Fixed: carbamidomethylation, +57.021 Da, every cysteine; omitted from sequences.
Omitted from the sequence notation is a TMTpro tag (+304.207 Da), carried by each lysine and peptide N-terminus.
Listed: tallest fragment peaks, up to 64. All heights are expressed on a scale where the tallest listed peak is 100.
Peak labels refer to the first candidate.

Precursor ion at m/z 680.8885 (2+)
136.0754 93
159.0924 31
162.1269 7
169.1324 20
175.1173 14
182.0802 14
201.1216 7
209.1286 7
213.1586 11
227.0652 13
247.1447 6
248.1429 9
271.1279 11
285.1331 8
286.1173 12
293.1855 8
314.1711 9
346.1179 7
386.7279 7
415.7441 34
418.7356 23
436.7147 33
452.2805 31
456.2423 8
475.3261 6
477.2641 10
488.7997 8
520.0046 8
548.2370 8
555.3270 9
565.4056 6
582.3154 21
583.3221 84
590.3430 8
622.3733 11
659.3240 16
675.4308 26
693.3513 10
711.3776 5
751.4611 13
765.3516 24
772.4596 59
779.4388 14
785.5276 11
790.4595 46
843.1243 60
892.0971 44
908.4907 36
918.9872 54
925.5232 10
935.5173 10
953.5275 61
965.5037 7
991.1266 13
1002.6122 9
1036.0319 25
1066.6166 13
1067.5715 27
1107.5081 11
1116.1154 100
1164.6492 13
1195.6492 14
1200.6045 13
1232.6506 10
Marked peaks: [(182.08, "y1 +Y"), (475.33, "b2 +LG"), (590.34, "b3 +D"), (790.46, "b5 +LS"), (953.53, "b6 +Y"), (1066.62, "b7 +L"), (772.46, "b5-H2O"), (935.52, "b6-H2O"), (136.08, "Y immonium")]
Possible peptides:
* LGDLSYLIY - 99%
PTMs: only the fixed ones; Chemical formula: C59[13C]7H102N10[15N]2O18; Precursor error: +1.0 ppm; Matched intensity: 23%; Backbone bonds with an ion: 6 of 8; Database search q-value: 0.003; Protein match: Signal transducer and activator of transcription 5A (STAT5A, P42229); Peptide ends: one end was not made by the enzyme; Stretches of unproven order: L1-G2, L4-S5

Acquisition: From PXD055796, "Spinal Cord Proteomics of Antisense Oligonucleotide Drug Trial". The biological source of the sample is Homo sapiens. Sample details: run type: fraction series; material: spinal cord tissue; extract: high-pH reversed-phase peptide fraction; fraction: 05. enzyme=trypsin. The fragmentation method was HCD, and the measurements were made on Orbitrap Astral.